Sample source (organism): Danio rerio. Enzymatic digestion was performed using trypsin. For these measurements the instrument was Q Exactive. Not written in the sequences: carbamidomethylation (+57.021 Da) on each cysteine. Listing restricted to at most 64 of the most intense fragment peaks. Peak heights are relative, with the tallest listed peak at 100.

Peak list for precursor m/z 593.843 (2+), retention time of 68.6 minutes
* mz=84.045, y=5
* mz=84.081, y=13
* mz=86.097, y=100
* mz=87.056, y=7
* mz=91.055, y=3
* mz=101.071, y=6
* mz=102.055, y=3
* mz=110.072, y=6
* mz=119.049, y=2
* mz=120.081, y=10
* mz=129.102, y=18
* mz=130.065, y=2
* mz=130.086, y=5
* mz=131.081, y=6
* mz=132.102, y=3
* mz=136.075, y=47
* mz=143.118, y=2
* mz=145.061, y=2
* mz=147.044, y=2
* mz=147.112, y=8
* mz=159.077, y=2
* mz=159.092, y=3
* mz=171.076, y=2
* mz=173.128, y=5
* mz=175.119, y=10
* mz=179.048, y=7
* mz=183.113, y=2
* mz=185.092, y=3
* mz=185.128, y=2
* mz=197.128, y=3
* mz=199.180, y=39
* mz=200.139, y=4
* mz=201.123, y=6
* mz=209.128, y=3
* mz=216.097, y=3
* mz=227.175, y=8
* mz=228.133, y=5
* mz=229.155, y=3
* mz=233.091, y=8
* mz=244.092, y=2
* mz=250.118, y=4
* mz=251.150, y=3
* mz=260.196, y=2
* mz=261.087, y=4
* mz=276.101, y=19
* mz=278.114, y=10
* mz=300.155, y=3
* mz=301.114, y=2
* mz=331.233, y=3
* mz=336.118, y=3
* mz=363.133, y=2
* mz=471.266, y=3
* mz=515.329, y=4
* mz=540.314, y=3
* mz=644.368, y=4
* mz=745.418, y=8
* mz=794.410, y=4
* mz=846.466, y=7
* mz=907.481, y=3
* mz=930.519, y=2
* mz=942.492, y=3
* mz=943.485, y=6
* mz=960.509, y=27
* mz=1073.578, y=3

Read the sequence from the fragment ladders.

The precursor, m/z 593.843 with charge state 2+, has neutral mass 1185.671 Da.

y ions read from the C-terminal end; the starting point is water plus a proton (19.018):
y1 175.119: +156.101 = R
y(n) 515.329: +340.210 = a gap, left open
y(n) 644.368: +129.039 = E
y(n) 745.418: +101.050 = T
y(n) 846.466: +101.048 = T
y(n) 960.509: +114.043 = N
From the end of the y ladder to the whole peptide (MH+): 226.17 = maybe L/I + L/I

What the steps support is (226.17 Da)NTTE(340.210 Da)R; they leave the rest open.

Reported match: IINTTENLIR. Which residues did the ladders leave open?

II accounts for the 226.17 gap (calc. 226.168).
NLI accounts for the 340.210 gap (calc. 340.211).
Total: 1185.672 Da calculated, 1185.671 Da from the precursor.

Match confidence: firm
Assignments: Imm-E-18 84.045; Imm-L/I 86.097; Imm-N 87.056; Imm-E 102.055; y1 175.119; a2 199.180; int. IN-28 200.139; int. NT 216.097; b2 227.175; int. IN 228.133; int. EN 244.092; y4 515.329; y5 644.368; y6 745.418; y7 846.466; y8-18 942.492; y8-17 943.485; y8 960.509